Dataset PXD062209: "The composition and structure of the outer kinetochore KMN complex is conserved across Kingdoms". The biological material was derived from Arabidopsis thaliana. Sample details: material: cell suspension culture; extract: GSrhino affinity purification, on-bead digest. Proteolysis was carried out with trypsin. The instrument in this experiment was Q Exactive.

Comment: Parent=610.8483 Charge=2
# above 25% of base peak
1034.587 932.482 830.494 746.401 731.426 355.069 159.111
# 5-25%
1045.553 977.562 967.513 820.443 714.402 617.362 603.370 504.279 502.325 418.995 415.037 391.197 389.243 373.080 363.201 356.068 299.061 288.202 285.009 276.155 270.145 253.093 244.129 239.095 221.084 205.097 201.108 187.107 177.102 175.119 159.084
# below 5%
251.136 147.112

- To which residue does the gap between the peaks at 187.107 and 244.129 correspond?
  The peaks are 57.022 apart, matching glycine (G) with residue mass 57.021.

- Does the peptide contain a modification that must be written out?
  Modifications to report: none.

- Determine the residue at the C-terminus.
  Lysine [K].

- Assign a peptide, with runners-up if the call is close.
  SVGFVQTILEK
P(correct): 0.99
Other possibilities: none found

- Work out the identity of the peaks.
  y1 147.11, a2 159.11, GF-CO internal 177.10, b2 187.11, GF internal 205.10, b3 244.13, y2 276.16, a4 363.20, y3 389.24, b4 391.20, y4 502.33, y5 603.37, y6-NH3 714.40, y6 731.43, y7 830.49, y8 977.56, y9 1034.59
Apparently also in the isolation window: SSLWEIDTLR, 2+, precursor 610.32. Ions: y1 175.12, y2 288.20, y4 504.28, y5 617.36, y6 746.40, y7 932.48